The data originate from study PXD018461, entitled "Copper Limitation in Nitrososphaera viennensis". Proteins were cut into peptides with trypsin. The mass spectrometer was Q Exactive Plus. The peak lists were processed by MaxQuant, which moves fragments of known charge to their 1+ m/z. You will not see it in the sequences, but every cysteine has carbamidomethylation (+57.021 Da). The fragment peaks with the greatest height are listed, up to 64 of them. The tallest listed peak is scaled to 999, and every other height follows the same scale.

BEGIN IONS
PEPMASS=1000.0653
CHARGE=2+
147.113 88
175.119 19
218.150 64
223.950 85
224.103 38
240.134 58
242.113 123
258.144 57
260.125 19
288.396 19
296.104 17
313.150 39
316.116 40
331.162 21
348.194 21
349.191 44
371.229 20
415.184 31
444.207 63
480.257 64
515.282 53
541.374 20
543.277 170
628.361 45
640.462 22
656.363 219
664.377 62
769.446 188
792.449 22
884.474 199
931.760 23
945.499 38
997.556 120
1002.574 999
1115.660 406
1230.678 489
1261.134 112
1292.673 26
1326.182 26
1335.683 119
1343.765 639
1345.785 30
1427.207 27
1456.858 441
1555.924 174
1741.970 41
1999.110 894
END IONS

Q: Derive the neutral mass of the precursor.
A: First m/z − 1.00728, then × 2: 1998.116 Da.

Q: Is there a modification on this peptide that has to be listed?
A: No.

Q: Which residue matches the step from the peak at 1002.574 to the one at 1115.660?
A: With a residue mass of 113.084, leucine or isoleucine (L/I) matches the gap of 113.086.

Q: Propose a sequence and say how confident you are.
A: KEGEVILDIPLQAISAFR
Match probability: 0.99
Not ruled out: none found

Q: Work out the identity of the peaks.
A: 175.119 (y(1) +R), 480.257 (y(4) +SAF), 664.377 (y(6) +AI), 1002.574 (y(9) +PLQ), 1115.660 (y(10) +I), 1230.678 (y(11) +D), 1343.765 (y(12) +L), 1456.858 (y(13) +I), 1555.924 (y(14) +V), 1741.970 (y(16) +GE), 258.144 (b(2) +KE), 444.207 (b(4) +GE), 543.277 (b(5) +V), 656.363 (b(6) +I), 769.446 (b(7) +L), 884.474 (b(8) +D), 997.556 (b(9) +I), 240.134 (b(2)-H2O), 515.282 (a(5)), 1999.110 (precursor), 316.116 (internal EGE), 415.184 (internal EGEV)

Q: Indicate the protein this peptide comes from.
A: GRAM domain-containing protein (NVIE_1383, A0A060HQZ5), residues 49 to 66.

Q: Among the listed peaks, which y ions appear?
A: y1, y4, y6, y9, y10, y11, y12, y13, y14 and y16.